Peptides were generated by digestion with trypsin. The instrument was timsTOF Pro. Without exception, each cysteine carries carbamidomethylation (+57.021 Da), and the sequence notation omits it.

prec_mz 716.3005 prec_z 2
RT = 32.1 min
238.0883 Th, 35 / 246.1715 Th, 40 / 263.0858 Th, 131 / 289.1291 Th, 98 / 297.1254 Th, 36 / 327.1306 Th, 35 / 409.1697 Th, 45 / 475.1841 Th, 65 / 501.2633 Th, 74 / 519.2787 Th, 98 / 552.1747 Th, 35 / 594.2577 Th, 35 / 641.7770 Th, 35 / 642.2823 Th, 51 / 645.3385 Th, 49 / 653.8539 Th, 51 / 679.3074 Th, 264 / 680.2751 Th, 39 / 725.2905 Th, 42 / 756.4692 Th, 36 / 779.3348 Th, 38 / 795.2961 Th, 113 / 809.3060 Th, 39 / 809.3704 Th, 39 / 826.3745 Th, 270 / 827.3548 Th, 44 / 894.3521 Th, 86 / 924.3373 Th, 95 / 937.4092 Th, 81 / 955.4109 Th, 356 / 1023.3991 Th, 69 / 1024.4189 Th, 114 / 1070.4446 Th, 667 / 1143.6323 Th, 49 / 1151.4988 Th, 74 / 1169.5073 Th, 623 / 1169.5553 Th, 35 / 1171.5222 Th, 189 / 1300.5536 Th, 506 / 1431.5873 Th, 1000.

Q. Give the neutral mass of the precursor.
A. 1430.586 Da, from (m/z − 1.00728) × 2.

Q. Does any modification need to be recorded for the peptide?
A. No, none.

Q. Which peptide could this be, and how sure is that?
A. MMVDEFCKDEK, confident, 99%

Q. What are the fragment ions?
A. 263.0858 is b2; 475.1841 is internal-MVDE; 501.2633 is y4-H2O; 519.2787 is y4; 552.1747 is internal-DEFC; 641.7770 is y10-H2O++; 642.2823 is y10-H2O++ M+1; 679.3074 is y5; 826.3745 is y6; 937.4092 is y7-H2O; 955.4109 is y7; 1023.3991 is b8-H2O; 1070.4446 is y8; 1151.4988 is y9-H2O; 1169.5073 is y9; 1300.5536 is y10; 1431.5873 is prec

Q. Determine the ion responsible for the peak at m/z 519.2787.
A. At m/z 519.2787 the ion is y4, which denotes the last 4 residues (KDEK), charge 1+.